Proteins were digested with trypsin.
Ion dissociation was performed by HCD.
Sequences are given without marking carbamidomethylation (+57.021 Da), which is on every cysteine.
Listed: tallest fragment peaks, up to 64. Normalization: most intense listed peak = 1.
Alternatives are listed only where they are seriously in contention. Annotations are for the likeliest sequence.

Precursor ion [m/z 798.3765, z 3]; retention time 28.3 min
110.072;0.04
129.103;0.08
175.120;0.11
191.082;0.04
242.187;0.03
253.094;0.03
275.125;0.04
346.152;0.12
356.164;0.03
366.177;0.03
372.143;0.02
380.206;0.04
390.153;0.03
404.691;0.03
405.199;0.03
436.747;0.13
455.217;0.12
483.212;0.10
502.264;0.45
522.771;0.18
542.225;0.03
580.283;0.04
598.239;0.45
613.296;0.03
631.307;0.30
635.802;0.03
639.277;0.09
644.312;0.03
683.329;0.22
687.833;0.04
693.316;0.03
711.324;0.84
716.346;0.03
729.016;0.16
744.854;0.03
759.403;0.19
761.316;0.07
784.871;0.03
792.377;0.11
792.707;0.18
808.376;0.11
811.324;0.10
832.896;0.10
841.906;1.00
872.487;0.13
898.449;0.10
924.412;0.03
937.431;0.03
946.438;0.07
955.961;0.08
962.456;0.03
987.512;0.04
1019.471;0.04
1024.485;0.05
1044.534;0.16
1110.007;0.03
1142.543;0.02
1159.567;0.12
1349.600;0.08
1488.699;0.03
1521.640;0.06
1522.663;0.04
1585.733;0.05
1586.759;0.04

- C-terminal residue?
  It is arginine (R).

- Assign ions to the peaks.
  841.906 = y16++ | 711.324 = b6+ | 598.239 = b5+ | 502.264 = y4+ | 631.307 = y5+ | 683.329 = a6+ | 759.403 = y6+ | 522.771 = y9++ | 792.707 = p-NH3+++ | 729.016 = y20+++ | 1044.534 = y9+ | 872.487 = y7+ | 436.747 = y7++ | 455.217 = a4+ | 1159.567 = y10+ | 346.152 = b3+ | 808.376 = b7+ | 792.377 = p-H2O+++ | 175.120 = y1+ | 483.212 = b4+ | 898.449 = y17++ | 832.896 = y16-H2O++ | 1349.600 = b13+ | 955.961 = y18++ | 761.316 = b15++ | 946.438 = b18++ | 1521.640 = b15+ | 1024.485 = y19++ | 380.206 = y6++ | 687.833 = y12++ | 110.072 = immonium H | 580.283 = y10++ | 1019.471 = b10+ | 275.125 = int(HH) | 191.082 = b2-H2O+ | 987.512 = y8+ | 744.854 = y14++ | 404.691 = b7++ | 253.094 = int(HD) | 784.871 = y15-NH3++ | 613.296 = y5-H2O+ | 390.153 = int(HHD) | 356.164 = b6++ | 962.456 = b9+ | 937.431 = b18-H2O++ | 1488.699 = y14+ | 366.177 = int(HDL) | 644.312 = y11++ | 716.346 = y13++ | 242.187 = int(LK) | 542.225 = int(PGGSQD) | 693.316 = b6-H2O+ | 635.802 = y11-NH3++ | 1110.007 = b21++ | 1142.543 = y10-NH3+

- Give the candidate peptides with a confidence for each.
  [-17.0265]-QPHHDLPPGGSQDGDLKEPTER (99%)